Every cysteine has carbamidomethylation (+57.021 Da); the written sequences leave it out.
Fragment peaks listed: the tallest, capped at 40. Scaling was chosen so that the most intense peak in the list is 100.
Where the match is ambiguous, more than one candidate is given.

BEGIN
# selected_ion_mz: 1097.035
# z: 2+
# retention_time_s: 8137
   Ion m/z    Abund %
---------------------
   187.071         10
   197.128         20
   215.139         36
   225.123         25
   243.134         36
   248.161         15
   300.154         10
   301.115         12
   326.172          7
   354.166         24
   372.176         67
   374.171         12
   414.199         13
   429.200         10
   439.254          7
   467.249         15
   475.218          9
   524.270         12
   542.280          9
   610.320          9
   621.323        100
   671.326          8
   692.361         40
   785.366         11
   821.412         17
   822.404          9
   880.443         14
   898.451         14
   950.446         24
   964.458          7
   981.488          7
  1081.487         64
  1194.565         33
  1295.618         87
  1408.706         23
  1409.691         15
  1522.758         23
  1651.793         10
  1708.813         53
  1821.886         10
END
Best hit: EIEIGENITIMEEAPFETK, probability 99%
Elemental formula: C96H153N21O35S | Explained intensity: 92% | Bond coverage: 15 of 18 | Neutral mass: 2192.055 Da | Order not shown by the fragments: E1-I2, F16-E17, T18-K19
Ion assignments:
  187.071 internal GE
  215.139 a2
  225.123 b2-H2O
  243.134 b2
  248.161 y2
  300.154 internal EIG
  301.115 internal GEN
  354.166 b3-H2O
  372.176 b3
  374.171 internal PFE
  414.199 internal IGEN
  429.200 internal EIGE
  467.249 b4-H2O
  475.218 internal PFET
  524.270 y4
  542.280 b5
  621.323 y5
  671.326 b6
  692.361 y6
  785.366 b7
  821.412 y7
  880.443 b8-H2O
  898.451 b8
  950.446 y8
  981.488 b9-H2O
  1081.487 y9
  1194.565 y10
  1295.618 y11
  1408.706 y12
  1522.758 y13
  1651.793 y14
  1708.813 y15
  1821.886 y16

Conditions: The sample under study is from Aquifex aeolicus. Sample details: strain: VF5; material: cells; medium: SME mineral medium with H2/CO2 and thiosulfate; time: late exponential phase; extract: soluble fraction. Cleaved with trypsin. The mass spectrometer used was Q Exactive, with HCD as the fragmentation method.